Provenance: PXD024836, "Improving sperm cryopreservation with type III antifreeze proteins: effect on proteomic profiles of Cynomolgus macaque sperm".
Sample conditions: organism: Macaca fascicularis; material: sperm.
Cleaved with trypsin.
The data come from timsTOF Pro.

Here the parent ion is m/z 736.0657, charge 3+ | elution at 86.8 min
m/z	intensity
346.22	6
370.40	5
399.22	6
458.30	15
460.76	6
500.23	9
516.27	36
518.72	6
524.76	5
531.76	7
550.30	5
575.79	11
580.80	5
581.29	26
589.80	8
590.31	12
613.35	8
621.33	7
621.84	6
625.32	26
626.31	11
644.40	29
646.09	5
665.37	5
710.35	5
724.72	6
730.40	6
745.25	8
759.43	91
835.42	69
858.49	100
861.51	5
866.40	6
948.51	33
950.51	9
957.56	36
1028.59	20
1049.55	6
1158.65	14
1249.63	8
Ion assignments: 458.30 y(4); 644.40 y(6); 759.43 y(7); 858.49 y(8); 957.56 y(9); 1028.59 y(10); 550.30 b(5); 621.33 b(6); 835.42 b(8); 948.51 b(9); 1049.55 b(10); 589.80 b(11)(2+); 1249.63 b(12); 625.32 b(12)(2+); 516.27 b(10)-H2O(2+); 580.80 b(11)-H2O(2+); 730.40 prec-NH3(3+); 399.22 int. LADV
Suggested sequence: VHAELADVLTEAVVDSVLAVR
P(correct): 0.99
Error: -11.4 ppm
Backbone bonds with an ion: 11 of 20
Observed mass: 2205.175 Da
Residues the ladder does not order: V1-L5, D7-V8, S16-V17, L18-R21